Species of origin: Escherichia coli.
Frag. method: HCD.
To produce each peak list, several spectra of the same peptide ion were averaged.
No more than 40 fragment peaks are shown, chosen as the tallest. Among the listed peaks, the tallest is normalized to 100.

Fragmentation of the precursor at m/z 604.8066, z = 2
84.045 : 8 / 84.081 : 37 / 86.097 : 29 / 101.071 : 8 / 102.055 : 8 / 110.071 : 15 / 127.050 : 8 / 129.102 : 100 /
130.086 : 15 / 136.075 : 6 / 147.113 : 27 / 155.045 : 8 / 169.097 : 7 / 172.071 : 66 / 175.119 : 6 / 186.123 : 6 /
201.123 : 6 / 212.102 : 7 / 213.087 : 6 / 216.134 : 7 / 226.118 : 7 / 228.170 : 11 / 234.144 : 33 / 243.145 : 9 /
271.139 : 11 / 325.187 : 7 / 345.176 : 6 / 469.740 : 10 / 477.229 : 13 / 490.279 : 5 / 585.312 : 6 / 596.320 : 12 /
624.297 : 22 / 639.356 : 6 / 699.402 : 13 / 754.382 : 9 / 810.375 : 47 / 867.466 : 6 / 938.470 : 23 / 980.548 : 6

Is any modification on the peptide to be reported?
The answer is no.

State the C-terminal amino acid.
Lysine [K].

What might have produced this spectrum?
- GNVKWFNESK | almost certain

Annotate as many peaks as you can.
147.113 [y1], 234.144 [y2], 477.229 [y4], 624.297 [y5], 810.375 [y6], 938.470 [y7], 469.740 [y7(2+)], 172.071 [b2], 271.139 [b3], 585.312 [b5], 129.102 [y1-H2O], 130.086 [y1-NH3], 216.134 [y2-H2O], 345.176 [y3-H2O], 155.045 [b2-NH3], 243.145 [a3], 228.170 [int. VK], 84.045 [immonium E-H2O], 84.081 [immonium K-NH3], 102.055 [immonium E]

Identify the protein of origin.
Cold shock-like protein CspE (cspE, P0A972), residues 6 to 15.

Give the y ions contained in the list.
y1, y2, y4, y5, y6 and y7.